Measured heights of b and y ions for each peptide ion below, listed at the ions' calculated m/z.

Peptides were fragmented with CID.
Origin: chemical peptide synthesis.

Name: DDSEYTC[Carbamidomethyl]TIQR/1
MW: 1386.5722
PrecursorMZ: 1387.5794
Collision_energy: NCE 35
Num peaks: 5
677.340 1 y5+
778.388 1 y6+
941.451 17 y7+
1157.526 100 y9+
1272.552 46 y10+

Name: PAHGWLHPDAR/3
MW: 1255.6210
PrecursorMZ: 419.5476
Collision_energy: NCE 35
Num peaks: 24
169.097 7 b2+
175.119 3 y1+
229.622 18 y4++
246.156 47 y2+
298.151 6 y5++
306.156 5 b3+
331.674 2 b6++
354.693 4 y6++
361.183 4 y3+
363.178 100 b4+
400.204 62 b7++
447.733 2 y7++
458.236 50 y4+
476.243 30 y8++
506.243 25 b9++
541.762 1 b10++
544.773 63 y9++
549.257 2 b5+
580.291 15 y10++
595.295 6 y5+
662.341 8 b6+
708.379 2 y6+
799.400 5 b7+
951.480 1 y8+

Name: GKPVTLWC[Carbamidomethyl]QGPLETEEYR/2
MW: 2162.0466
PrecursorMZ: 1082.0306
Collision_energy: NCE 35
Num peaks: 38
338.182 9 y2+
382.245 2 b4+
467.225 8 y3+
483.293 2 b5+
535.776 1 b9++
547.262 2 y9++
596.267 12 y4+
612.813 1 b11++
691.306 3 y11++
697.315 34 y5+
733.877 2 b13++
782.456 13 b7+
784.346 4 y12++
826.358 15 y6+
840.888 2 y13++
891.412 5 y14++
913.443 2 b16++
939.442 2 y7+
942.487 12 b8+
989.472 100 y16++
994.975 3 b17++
1036.495 47 y8+
1053.520 10 y17++
1070.545 14 b9+
1093.516 74 y9+
1127.567 11 b10+
1221.575 22 y10+
1337.703 9 b12+
1381.605 76 y11+
1466.746 24 b13+
1567.685 89 y12+
1680.769 23 y13+
1696.836 9 b15+
1781.816 36 y14+
1825.879 10 b16+
1880.885 3 y15+
1977.938 6 y16+
1988.942 7 b17+

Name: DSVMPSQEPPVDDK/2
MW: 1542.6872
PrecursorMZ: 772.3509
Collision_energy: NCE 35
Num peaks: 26
262.140 3 y2+
302.135 12 b3+
377.167 11 y3+
400.195 1 y7++
433.175 17 b4+
464.225 1 y8++
476.235 2 y4+
530.228 3 b5+
556.267 32 y10++
573.288 4 y5+
617.260 4 b6+
621.787 39 y11++
670.341 53 y6+
671.321 20 y12++
714.837 5 y13++
745.319 18 b7+
799.383 12 y7+
874.361 44 b8+
927.442 4 y8+
971.414 4 b9+
1014.474 4 y9+
1111.527 100 y10+
1167.535 9 b11+
1242.567 8 y11+
1282.562 5 b12+
1397.589 4 b13+